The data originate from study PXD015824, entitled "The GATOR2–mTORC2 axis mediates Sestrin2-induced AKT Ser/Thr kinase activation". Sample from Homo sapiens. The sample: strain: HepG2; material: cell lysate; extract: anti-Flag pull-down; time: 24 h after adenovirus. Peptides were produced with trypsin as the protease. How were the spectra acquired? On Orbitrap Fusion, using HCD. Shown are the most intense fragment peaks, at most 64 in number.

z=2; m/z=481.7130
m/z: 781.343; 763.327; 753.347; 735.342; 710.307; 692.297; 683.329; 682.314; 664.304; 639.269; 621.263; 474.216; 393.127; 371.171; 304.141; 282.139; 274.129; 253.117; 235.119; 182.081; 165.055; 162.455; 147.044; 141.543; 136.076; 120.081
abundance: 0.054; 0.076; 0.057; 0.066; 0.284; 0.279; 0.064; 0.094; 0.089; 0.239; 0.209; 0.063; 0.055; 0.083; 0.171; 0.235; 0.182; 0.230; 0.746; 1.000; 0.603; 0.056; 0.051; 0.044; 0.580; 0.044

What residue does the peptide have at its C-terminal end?
Y, tyrosine.

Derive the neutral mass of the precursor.
From (m/z − 1.00728) × 2 we get 961.411 Da.

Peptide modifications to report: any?
None to report.

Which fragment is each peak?
182.081: y1 | 235.119: b2 | 136.076: immonium Y | 710.307: b6 | 692.297: b6-H2O | 639.269: b5 | 253.117: y2 | 621.263: b5-H2O | 304.141: b3-H2O | 682.314: a6 | 371.171: internal PSW | 763.327: b7-H2O | 753.347: a7 | 781.343: b7

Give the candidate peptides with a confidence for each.
* HPSWMAAY: 98%

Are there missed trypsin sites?
Zero.